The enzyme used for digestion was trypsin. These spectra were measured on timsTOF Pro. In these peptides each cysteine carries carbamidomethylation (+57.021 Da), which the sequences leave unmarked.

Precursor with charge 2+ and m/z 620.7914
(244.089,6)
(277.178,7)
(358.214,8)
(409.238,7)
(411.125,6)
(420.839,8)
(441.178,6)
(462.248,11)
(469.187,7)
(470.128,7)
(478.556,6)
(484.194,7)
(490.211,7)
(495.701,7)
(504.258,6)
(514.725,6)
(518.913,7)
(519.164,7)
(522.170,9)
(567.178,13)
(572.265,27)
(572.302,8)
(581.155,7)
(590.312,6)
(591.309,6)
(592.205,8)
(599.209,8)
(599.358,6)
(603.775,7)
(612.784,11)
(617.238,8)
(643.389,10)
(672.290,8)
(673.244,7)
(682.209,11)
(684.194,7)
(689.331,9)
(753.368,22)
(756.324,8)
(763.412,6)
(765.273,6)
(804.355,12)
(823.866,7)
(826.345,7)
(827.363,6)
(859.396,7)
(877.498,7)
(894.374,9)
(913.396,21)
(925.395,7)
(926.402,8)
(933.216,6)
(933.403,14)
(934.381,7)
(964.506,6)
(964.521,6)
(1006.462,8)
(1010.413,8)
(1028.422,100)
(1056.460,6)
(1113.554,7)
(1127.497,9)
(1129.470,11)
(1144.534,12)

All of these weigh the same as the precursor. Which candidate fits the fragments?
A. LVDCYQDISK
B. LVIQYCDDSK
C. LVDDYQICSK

A = LVDCYQDISK. Counting the matched b and y ions gives 8 for A, 3 for B and 4 for C.

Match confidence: confident
Peak assignments:
462.248,y4
590.312,y5
753.368,y6
913.396,y7
1028.422,y8
514.725,y8 2+
1127.497,y9
894.374,b7
572.302,y5-H2O
1010.413,y8-H2O
567.178,int(DCYQ)